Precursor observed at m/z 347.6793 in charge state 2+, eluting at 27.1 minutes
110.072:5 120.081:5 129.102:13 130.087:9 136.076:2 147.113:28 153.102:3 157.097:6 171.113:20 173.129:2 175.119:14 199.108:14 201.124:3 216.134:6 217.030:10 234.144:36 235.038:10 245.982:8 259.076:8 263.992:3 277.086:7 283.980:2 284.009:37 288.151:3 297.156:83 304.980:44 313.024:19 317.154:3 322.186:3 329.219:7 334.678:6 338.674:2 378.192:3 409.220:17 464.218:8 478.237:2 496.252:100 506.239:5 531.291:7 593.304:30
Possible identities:
- TPSSFR (secure)
Modified residues: none
Theoretical neutral mass: 693.3446 Da
Precursor mass error: -0.8 ppm
Bonds covered: 5 of 5
Source protein: Nuclear pore complex protein Nup107 (NUP107, P57740)
Residues: 55-60
Matched peaks: Imm-F (120.081), a2 (171.113), y1 (175.119), b2 (199.108), y5-H2O²⁺ (288.151), y5²⁺ (297.156), y2 (322.186), prec-H2O²⁺ (338.674), y3 (409.220), y4-H2O (478.237), y4 (496.252), y5 (593.304)

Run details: Sample origin: Homo sapiens. The digest was prepared with trypsin. Precursors were fragmented using HCD.